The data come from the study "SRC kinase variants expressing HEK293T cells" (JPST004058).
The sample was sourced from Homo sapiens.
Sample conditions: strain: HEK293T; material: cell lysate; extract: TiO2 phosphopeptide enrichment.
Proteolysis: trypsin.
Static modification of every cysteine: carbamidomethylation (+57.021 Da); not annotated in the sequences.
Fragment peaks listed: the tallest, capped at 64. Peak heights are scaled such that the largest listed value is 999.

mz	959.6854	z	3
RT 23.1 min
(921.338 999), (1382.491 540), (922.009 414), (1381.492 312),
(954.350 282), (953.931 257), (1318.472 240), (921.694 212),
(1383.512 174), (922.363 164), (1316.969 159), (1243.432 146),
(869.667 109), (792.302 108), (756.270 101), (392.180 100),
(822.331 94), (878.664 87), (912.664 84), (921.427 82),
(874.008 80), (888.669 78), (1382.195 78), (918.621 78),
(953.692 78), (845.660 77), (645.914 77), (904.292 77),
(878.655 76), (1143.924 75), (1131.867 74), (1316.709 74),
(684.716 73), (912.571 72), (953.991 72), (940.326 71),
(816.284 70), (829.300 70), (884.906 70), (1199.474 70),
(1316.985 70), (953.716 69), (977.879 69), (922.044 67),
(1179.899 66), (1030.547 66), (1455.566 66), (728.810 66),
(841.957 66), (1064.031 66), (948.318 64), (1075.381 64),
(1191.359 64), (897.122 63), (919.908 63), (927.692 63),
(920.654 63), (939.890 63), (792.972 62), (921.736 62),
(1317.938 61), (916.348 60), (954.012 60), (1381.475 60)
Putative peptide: DTHEDHDTS(ph)TENTDESNHDPQFEP - less likely, 15% / DT(ph)HEDHDTSTENTDESNHDPQFEP - less likely, 10% / DTHEDHDTSTENT(ph)DESNHDPQFEP - less likely, 5% / DTHEDHDT(ph)STENTDESNHDPQFEP - less likely, 5% / something else - more likely than not, 65%
Matched peaks for the first candidate:
(921.338 999) (y23^3), (1382.491 540) (?), (922.009 414) (?), (1381.492 312) (b23^2),
(954.350 282) (?), (953.931 257) (?), (1318.472 240) (?), (921.694 212) (?),
(1383.512 174) (?), (922.363 164) (?), (1316.969 159) (b22^2), (1243.432 146) (b21^2),
(869.667 109) (?), (792.302 108) (?), (756.270 101) (?), (392.180 100) (y3),
(822.331 94) (?), (878.664 87) (?), (912.664 84) (?), (921.427 82) (?),
(874.008 80) (?), (888.669 78) (?), (1382.195 78) (?), (918.621 78) (?),
(953.692 78) (parent-18^3), (845.660 77) (?), (645.914 77) (?), (904.292 77) (b15^2),
(878.655 76) (?), (1143.924 75) (?), (1131.867 74) (?), (1316.709 74) (?),
(684.716 73) (?), (912.571 72) (?), (953.991 72) (?), (940.326 71) (?),
(816.284 70) (?), (829.300 70) (?), (884.906 70) (?), (1199.474 70) (y10),
(1316.985 70) (?), (953.716 69) (?), (977.879 69) (?), (922.044 67) (?),
(1179.899 66) (?), (1030.547 66) (?), (1455.566 66) (?), (728.810 66) (?),
(841.957 66) (?), (1064.031 66) (?), (948.318 64) (?), (1075.381 64) (?),
(1191.359 64) (?), (897.122 63) (?), (919.908 63) (?), (927.692 63) (?),
(920.654 63) (?), (939.890 63) (?), (792.972 62) (?), (921.736 62) (?),
(1317.938 61) (?), (916.348 60) (?), (954.012 60) (parent-17^3), (1381.475 60) (?)